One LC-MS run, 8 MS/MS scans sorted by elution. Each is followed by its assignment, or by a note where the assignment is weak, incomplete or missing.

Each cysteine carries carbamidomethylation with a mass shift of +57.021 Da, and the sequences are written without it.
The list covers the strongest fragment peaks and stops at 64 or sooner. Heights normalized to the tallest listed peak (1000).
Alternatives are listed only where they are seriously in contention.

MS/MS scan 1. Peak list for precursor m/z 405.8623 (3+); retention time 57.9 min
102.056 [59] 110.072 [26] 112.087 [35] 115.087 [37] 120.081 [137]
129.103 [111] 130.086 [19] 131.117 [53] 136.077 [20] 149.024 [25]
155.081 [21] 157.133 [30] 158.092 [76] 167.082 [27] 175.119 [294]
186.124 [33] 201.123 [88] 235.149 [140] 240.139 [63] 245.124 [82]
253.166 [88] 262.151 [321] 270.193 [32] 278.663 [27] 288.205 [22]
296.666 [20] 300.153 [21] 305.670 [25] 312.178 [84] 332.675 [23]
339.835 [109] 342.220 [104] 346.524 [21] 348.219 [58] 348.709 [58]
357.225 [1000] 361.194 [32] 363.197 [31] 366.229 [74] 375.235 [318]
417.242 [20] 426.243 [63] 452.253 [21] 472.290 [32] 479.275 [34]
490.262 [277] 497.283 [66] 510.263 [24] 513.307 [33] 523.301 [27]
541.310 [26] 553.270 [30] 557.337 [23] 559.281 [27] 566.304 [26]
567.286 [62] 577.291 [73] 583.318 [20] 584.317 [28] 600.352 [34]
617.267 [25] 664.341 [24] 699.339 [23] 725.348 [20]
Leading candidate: LRTS(ph)TSDLSR
ID confidence: likely
Other possibilities: LRTST(ph)SDLSR [long shot]; LRT(ph)STSDLSR [long shot]
Protein match: Rho GTPase-activating protein 21 (ARHGAP21, Q5T5U3); Location: 1858-1867; Precursor neutral mass: 1214.565 Da
Peak labels (top candidate): 112.087 = imm. R-NH3; 158.092 = y1-NH3; 175.119 = y1; 186.124 = b3(2+); 201.123 = internal-LS; 245.124 = y2-NH3; 253.166 = b2-NH3; 262.151 = y2; 270.193 = b2; 357.225 = y3-H2O; 375.235 = y3; 490.262 = y4; 541.310 = b5-H3PO4; 559.281 = y5-H2O; 577.291 = y5

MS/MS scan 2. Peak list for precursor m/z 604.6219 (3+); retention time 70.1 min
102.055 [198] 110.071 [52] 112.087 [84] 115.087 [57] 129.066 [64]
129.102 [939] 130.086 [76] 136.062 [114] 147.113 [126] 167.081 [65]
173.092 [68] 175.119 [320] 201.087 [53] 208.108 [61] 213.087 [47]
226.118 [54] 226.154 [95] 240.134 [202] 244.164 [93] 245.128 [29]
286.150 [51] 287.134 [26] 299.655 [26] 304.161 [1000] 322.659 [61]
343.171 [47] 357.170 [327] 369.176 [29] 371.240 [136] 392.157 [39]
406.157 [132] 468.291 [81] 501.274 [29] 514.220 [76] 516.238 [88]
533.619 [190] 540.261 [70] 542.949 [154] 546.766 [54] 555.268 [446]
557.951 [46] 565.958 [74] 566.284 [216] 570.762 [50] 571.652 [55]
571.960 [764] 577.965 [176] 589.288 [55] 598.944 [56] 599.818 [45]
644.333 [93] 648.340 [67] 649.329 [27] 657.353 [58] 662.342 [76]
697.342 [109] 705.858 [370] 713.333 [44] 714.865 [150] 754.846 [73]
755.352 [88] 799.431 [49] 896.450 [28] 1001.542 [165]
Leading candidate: DRESRS(ph)PFLKPDER
ID confidence: near certain
Other possibilities: none close
Formula: C73H119N24O28P; Calculated mass: 1810.8363 Da; Bond coverage: 6 of 13; Protein match: Splicing factor, arginine/serine-rich 19 (SCAF1, Q9H7N4); Location: 869-882; Precursor neutral mass: 1810.844 Da; Stretches of unproven order: D1-R5, P7-L9, P11-D12
Peak labels: 102.055 = imm. E; 112.087 = imm. R-NH3; 175.119 = y1; 213.087 = internal-PD; 226.154 = internal-KP; 245.128 = internal-PF; 286.150 = y2-H2O; 287.134 = y2-NH3; 304.161 = y2; 322.659 = b5(2+); 357.170 = b6-H3PO4(2+); 406.157 = b6(2+); 501.274 = y8(2+); 516.238 = y4; 571.960 = prec-H3PO4(3+); 598.944 = prec-NH3(3+); 599.818 = b10-H3PO4(2+); 644.333 = y5; 648.340 = b11-H3PO4(2+); 657.353 = y11-H3PO4(2+); 705.858 = b12-H3PO4(2+); 713.333 = b6-H3PO4; 754.846 = b12(2+); 755.352 = b12(2+) 13C; 1001.542 = y8

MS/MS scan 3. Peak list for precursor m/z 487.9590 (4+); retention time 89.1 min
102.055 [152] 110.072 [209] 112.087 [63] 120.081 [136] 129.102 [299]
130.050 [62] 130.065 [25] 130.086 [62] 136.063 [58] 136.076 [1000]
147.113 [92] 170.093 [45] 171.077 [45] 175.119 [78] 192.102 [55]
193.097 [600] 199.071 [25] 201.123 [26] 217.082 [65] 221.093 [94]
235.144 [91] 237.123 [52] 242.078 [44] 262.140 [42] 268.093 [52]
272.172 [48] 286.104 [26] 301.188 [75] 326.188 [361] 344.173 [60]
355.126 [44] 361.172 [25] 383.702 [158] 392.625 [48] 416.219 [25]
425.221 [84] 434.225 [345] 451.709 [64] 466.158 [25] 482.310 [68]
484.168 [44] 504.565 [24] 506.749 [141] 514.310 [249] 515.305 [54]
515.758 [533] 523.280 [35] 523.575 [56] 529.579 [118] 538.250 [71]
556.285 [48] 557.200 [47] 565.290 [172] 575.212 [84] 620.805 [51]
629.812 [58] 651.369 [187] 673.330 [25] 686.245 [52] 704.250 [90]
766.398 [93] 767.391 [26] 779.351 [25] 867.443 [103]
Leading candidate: GYTS(ph)DSEVYTDHGRPGK
ID confidence: toss-up
Other possibilities: GYT(ph)SDSEVYTDHGRPGK [long shot]
Protein match: Golgi-specific brefeldin A-resistance guanine nucleotide exchange factor 1 (GBF1, Q92538); Location: 1316-1332; Precursor neutral mass: 1947.807 Da
Peak labels (top candidate): 102.055 = imm. E; 110.072 = imm. H; 112.087 = imm. R-NH3; 129.102 = y1-H2O; 130.086 = y1-NH3; 136.076 = imm. Y; 147.113 = y1; 193.097 = a2; 199.071 = internal-SE-H2O; 217.082 = internal-SE; 221.093 = b2; 301.188 = y3; 326.188 = y6(2+); 344.173 = y9(3+); 383.702 = y7(2+); 425.221 = y8-H2O(2+); 434.225 = y8(2+); 506.749 = y9-H2O(2+); 514.310 = y5; 515.758 = y9(2+); 556.285 = y10-H2O(2+); 565.290 = y10(2+); 620.805 = y11-H2O(2+); 629.812 = y11(2+); 651.369 = y6; 673.330 = y12(2+); 766.398 = y7; 867.443 = y8

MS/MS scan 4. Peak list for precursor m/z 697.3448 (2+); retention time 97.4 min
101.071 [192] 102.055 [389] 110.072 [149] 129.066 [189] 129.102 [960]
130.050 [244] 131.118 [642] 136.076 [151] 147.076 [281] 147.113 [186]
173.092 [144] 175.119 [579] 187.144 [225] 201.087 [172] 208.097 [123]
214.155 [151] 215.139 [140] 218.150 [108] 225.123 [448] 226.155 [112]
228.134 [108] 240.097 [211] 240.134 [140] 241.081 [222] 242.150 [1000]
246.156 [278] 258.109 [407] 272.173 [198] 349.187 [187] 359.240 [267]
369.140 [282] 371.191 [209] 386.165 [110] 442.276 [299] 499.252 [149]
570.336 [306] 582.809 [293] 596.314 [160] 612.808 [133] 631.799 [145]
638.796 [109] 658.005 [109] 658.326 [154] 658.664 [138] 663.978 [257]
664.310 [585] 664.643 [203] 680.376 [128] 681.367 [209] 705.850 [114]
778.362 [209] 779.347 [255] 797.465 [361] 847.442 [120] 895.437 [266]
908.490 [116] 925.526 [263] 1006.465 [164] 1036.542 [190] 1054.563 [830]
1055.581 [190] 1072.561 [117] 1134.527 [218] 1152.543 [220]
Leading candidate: IQEQVQQT(ph)LAR
ID confidence: near certain
Other possibilities: none close
Formula: C55H97N18O22P; Calculated mass: 1392.6762 Da; Bond coverage: 6 of 10; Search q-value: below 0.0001; Protein match: Plakophilin-2 (PKP2, Q99959); Location: 56-66; Precursor neutral mass: 1392.675 Da; Stretches of unproven order: I1-Q2, V5-T8
Peak labels: 101.071 = imm. Q; 102.055 = imm. E; 175.119 = y1; 214.155 = a2; 225.123 = b2-NH3; 228.134 = internal-QV; 240.097 = internal-QE-H2O; 242.150 = b2; 246.156 = y2; 258.109 = internal-QE; 359.240 = y3; 371.191 = b3; 386.165 = internal-QEQ; 442.276 = y4-H3PO4; 499.252 = b4; 570.336 = y5-H3PO4; 631.799 = y10-H2O(2+); 778.362 = y6-H2O; 779.347 = y6-NH3; 797.465 = y7-H3PO4; 895.437 = y7; 925.526 = y8-H3PO4; 1006.465 = y8-NH3; 1054.563 = y9-H3PO4; 1134.527 = y9-H2O; 1152.543 = y9

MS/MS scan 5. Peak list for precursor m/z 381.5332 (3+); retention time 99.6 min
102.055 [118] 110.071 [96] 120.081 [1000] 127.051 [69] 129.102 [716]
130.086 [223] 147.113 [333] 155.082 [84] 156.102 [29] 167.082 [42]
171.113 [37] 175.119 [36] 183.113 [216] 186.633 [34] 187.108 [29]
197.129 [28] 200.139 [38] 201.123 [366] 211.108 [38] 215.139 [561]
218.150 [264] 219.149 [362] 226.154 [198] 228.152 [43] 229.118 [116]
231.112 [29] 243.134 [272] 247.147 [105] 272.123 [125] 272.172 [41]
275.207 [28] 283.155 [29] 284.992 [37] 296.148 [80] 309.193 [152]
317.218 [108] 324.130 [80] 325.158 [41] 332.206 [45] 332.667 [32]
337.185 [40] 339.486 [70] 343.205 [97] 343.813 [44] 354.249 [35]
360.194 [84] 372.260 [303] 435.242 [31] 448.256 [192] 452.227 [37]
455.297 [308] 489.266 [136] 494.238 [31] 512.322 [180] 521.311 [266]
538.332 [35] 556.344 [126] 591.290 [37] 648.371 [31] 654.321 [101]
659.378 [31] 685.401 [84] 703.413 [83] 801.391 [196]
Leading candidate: LEVFTT(ph)PKK
ID confidence: near certain
Other possibilities: none close
Formula: C50H84N11O17P; Calculated mass: 1141.5784 Da; Bond coverage: 6 of 8; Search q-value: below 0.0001; Protein match: Protein ELYS (AHCTF1, Q8WYP5); Location: 1252-1260; Precursor neutral mass: 1141.578 Da; Stretches of unproven order: L1-E2, T5-T6
Peak labels: 102.055 = imm. E; 120.081 = imm. F; 129.102 = y1-H2O; 130.086 = y1-NH3; 147.113 = y1; 186.633 = y3(2+); 201.123 = internal-EV-CO; 211.108 = internal-EV-H2O; 215.139 = a2; 226.154 = internal-PK; 228.152 = y4-H3PO4(2+); 229.118 = internal-EV; 243.134 = b2; 275.207 = y2; 354.249 = y3-H2O; 372.260 = y3; 455.297 = y4-H3PO4; 489.266 = b4; 556.344 = y5-H3PO4; 654.321 = y5; 703.413 = y6-H3PO4; 801.391 = y6

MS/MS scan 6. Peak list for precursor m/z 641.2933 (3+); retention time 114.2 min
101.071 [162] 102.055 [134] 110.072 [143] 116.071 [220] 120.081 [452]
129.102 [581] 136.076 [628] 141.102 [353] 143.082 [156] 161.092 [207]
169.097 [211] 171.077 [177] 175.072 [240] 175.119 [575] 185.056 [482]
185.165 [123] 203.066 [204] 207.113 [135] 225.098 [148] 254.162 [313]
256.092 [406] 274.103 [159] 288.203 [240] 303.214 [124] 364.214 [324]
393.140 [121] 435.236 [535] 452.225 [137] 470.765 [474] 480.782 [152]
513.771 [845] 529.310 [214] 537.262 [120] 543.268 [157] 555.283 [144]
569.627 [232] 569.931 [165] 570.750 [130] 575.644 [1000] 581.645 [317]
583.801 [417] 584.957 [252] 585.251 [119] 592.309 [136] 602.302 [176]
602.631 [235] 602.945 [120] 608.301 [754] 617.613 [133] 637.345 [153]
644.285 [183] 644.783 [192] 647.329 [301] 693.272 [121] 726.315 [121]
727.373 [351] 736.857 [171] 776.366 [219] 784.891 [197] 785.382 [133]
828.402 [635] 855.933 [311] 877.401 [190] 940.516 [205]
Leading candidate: APSDSSLGT(ph)PSDGRPELR
ID confidence: near certain
Other possibilities: none close
Formula: C75H125N24O33P; Calculated mass: 1920.8578 Da; Bond coverage: 7 of 17; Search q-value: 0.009; Protein match: Cdc42-interacting protein 4 (TRIP10, Q15642); Location: 294-311; Precursor neutral mass: 1920.858 Da; Stretches of unproven order: S3-D4, S5-T9, P10-D12, G13-E16
Peak labels: 102.055 = imm. E; 141.102 = a2; 169.097 = b2; 175.119 = y1; 288.203 = y2; 364.214 = y6(2+); 513.771 = y9(2+); 583.801 = y11-H3PO4(2+); 617.613 = y17(3+); 727.373 = y14-H3PO4(2+); 776.366 = y14(2+); 784.891 = y15-H3PO4(2+); 828.402 = y16-H3PO4(2+); 877.401 = y16(2+)

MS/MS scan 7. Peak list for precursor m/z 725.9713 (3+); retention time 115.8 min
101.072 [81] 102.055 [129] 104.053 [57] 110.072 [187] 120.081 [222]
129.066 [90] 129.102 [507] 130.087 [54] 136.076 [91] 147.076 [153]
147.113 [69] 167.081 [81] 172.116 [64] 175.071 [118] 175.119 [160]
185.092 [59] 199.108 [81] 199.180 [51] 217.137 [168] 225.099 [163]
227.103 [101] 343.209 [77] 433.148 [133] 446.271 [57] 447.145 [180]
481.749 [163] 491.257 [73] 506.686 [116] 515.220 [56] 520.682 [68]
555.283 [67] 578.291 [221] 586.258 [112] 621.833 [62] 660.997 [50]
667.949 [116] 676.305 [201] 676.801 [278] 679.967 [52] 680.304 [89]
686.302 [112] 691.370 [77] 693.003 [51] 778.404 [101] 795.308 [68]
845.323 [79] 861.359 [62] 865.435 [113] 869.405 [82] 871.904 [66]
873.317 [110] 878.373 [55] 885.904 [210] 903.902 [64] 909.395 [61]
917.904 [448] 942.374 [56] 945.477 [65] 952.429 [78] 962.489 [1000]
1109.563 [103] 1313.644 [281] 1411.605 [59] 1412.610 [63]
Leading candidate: SSPS(ph)TENM(ox)HFPSSISSQTR
ID confidence: likely
Other possibilities: SSPST(ph)ENM(ox)HFPSSISSQTR [long shot]
Protein match: C-myc promoter-binding protein (DENND4A, Q7Z401); Location: 1508-1526; Precursor neutral mass: 2174.892 Da
Peak labels (top candidate): 101.072 = imm. Q; 102.055 = imm. E; 104.053 = imm. M; 110.072 = imm. H; 120.081 = imm. F; 147.076 = a2; 175.071 = b2; 175.119 = y1; 481.749 = y9(2+); 491.257 = y4; 555.283 = y10(2+); 578.291 = y5; 667.949 = y17(3+); 691.370 = y6; 778.404 = y7; 865.435 = y8; 869.405 = y15(2+); 903.902 = y16-H3PO4(2+); 962.489 = y9; 1109.563 = y10

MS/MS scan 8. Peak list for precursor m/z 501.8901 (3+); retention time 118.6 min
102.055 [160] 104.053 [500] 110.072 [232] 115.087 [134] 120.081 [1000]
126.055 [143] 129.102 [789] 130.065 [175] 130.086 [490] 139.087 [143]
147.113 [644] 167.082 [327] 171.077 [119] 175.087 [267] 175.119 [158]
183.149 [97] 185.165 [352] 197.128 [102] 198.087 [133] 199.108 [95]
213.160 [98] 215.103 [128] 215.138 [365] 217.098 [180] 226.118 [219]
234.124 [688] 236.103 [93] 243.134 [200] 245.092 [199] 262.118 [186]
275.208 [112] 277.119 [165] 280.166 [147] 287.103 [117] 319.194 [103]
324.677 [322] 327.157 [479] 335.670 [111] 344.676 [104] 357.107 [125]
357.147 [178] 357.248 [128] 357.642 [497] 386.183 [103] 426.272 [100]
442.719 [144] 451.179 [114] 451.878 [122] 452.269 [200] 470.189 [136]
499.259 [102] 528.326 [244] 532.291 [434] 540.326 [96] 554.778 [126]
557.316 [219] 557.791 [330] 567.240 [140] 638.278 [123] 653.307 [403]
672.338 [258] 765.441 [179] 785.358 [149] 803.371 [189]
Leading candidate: NFELVDSS(ph)PCKK
ID confidence: toss-up
Other possibilities: NFELVDS(ph)SPCKK [toss-up]
Protein match: Serine/threonine-protein kinase greatwall (MASTL, Q96GX5); Location: 446-457; Precursor neutral mass: 1502.648 Da
Peak labels (top candidate): 102.055 = imm. E; 120.081 = imm. F; 129.102 = y1-H2O; 130.086 = y1-NH3; 147.113 = y1; 234.124 = a2; 245.092 = b2-NH3; 262.118 = b2; 275.208 = y2; 344.676 = y6-H3PO4(2+); 386.183 = internal-PCK; 451.179 = y7(2+); 532.291 = y4; 803.371 = y7-H3PO4

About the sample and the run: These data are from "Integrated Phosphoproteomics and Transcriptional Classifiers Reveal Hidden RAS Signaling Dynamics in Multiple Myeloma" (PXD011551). Taxon: Homo sapiens. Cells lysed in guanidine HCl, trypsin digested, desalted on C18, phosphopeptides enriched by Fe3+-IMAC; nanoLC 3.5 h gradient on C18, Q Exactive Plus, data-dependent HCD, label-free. Digestion: trypsin. Instrument: Q Exactive Plus; fragmentation: HCD.